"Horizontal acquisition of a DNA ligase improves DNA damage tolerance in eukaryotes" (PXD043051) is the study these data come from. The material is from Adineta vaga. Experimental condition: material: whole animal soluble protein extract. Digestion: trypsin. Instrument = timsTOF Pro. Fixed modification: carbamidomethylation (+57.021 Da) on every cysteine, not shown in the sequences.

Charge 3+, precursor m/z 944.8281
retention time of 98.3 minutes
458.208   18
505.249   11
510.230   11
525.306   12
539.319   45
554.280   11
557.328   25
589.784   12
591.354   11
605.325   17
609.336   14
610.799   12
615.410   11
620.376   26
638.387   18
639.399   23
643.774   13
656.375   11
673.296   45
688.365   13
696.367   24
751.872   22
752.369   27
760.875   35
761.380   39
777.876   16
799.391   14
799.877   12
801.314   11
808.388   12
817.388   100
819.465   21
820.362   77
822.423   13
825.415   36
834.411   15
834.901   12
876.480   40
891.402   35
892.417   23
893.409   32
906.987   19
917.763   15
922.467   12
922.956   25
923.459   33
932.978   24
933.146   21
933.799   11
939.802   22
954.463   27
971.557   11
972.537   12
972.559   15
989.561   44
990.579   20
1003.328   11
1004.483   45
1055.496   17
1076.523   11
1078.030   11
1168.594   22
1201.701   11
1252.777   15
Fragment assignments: 510.230 (y_4), 673.296 (y_5), 820.362 (y_6), 891.402 (y_7), 1004.483 (y_8), 817.388 (y_14(2+)), 922.467 (y_16(2+)), 557.328 (b_6), 819.465 (b_8), 876.480 (b_9), 989.561 (b_10), 808.388 (y_14-18(2+)), 539.319 (b_6-18), 638.387 (b_7-18), 971.557 (b_10-18), 458.208 (internal PCLS)
Potential peptides:
1) VIATATVYGIPIPCLSTALAFYDGYR: probable
Molecular formula: C132H202N30O37S
Calculated monoisotopic mass: 2831.4568 Da
Error: +2.0 ppm
Cleavages seen: 10 of 25
Precursor neutral mass: 2831.462 Da